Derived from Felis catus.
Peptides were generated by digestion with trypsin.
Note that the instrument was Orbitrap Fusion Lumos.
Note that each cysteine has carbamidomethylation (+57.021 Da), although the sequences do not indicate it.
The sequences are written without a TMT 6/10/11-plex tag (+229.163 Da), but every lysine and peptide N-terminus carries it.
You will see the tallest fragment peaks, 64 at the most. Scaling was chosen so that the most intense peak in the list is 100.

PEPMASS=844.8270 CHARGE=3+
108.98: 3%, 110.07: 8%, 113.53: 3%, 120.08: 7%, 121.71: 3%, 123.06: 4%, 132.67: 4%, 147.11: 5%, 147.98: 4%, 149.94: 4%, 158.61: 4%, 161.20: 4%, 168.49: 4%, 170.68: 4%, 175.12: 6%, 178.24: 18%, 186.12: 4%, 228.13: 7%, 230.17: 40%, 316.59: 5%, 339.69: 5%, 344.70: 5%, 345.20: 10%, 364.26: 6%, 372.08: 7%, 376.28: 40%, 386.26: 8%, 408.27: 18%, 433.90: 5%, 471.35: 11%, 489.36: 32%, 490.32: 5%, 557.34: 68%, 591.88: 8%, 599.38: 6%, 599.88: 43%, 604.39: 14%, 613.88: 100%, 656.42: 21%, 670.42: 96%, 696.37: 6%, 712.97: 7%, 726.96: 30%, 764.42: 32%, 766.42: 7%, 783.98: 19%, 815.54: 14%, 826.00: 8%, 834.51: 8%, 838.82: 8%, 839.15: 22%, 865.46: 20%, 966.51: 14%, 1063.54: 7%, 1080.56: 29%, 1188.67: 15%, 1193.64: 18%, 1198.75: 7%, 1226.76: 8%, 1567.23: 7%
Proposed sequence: DLKPSNLLINTTCDLK
Probability correct: 0.99
Theoretical neutral mass: 2531.4601 Da
Cleavages seen: 12 of 15
Stretches of unproven order: L2-K3, P4-N6
Assignments: 613.88: b7²⁺; 670.42: b8²⁺; 557.34: b6²⁺; 230.17: cleaved tag; 376.28: y1; 764.42: y4; 489.36: y2; 726.96: b9²⁺; 1080.56: y7; 839.15: precursor-NH3³⁺; 865.46: y5; 783.98: b10²⁺; 1193.64: y8; 408.27: b3²⁺; 966.51: y6; 815.54: b3; 604.39: y3; 471.35: y2-H2O; 345.20: b1; 1226.76: b7; 838.82: precursor-H2O³⁺; 834.51: b11²⁺; 1198.75: a7; 1063.54: y7-NH3; 228.13: int NL